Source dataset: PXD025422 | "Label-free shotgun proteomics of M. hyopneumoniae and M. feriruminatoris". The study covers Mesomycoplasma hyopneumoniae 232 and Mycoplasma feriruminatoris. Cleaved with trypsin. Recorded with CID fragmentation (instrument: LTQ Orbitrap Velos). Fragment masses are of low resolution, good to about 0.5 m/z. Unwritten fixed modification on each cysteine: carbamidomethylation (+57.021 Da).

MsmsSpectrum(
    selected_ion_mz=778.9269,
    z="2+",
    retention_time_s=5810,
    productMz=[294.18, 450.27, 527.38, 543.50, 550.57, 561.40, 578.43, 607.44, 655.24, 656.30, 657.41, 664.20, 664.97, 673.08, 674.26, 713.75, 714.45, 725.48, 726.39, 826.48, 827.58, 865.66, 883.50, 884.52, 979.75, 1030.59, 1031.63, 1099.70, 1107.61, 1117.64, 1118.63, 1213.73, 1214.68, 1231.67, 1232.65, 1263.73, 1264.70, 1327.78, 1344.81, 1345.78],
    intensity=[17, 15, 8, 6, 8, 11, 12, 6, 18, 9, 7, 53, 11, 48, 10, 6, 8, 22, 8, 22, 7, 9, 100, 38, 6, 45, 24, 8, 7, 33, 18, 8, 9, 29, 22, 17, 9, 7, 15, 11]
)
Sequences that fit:
1) LVINSFGTFQGVFK | very high
Formula: C75H113N17O19
Error: -0.4 ppm
Explained intensity: 82%
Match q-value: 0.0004
Protein match: Viral histone-like protein (mhp077, Q601X4)
Residues: 48-61
Stretches of unproven order: L1-V2, G11-V12, F13-K14
Assignments:
294.18	y_2
450.27	y_4
527.38	b_5
550.57	y_10-H2O++
561.40	y_5-NH3
578.43	y_5
607.44	y_11-H2O++
673.08	y_12++
714.45	b_7-NH3
725.48	y_6
726.39	y_6 isotope
826.48	y_7
827.58	y_7 isotope
883.50	y_8
884.52	y_8 isotope
979.75	b_9
1030.59	y_9
1031.63	y_9 isotope
1099.70	y_10-H2O
1107.61	b_10
1117.64	y_10
1118.63	y_10 isotope
1213.73	y_11-H2O
1214.68	y_11-NH3
1231.67	y_11
1232.65	y_11 isotope
1263.73	b_12
1264.70	b_12 isotope
1327.78	y_12-NH3
1344.81	y_12
1345.78	y_12 isotope